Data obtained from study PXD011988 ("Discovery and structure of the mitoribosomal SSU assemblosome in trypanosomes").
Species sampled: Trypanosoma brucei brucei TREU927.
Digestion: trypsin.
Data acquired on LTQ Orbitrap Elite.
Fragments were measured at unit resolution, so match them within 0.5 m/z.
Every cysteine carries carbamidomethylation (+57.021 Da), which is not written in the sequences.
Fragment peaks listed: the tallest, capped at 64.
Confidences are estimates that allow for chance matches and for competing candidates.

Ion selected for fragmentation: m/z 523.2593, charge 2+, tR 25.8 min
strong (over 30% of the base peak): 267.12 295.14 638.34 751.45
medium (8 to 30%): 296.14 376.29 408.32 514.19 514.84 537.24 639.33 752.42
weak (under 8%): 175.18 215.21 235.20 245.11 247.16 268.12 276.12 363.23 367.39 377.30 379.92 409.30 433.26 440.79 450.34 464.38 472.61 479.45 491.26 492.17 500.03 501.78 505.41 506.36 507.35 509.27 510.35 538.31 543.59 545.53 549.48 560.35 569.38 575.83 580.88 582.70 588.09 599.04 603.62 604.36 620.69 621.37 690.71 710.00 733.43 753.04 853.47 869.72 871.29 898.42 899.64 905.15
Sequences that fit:
  FFITCTTR (99%)
Explained intensity: 73%; Cleavages seen: 5 of 7; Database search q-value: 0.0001; From protein: Small ribosomal subunit protein mS29 (Tb06.3A7.780, Q585C2); Location: 352-359; Organism: Trypanosoma brucei; Neutral mass: 1044.504 Da
Fragment ions: y2 +TR (276.12); y3 +T (377.30); y4 +C (537.24); y5 +T (638.34); y6 +I (751.45); y6++ (376.29); b2 +FF (295.14); b3 +I (408.32); b4 +T (509.27); y6-H2O (733.43); b4-H2O (491.26); a2 (267.12); prec-H2O++ (514.19); b3 iso1 (409.30); y4 iso1 (538.31); y5 iso1 (639.33)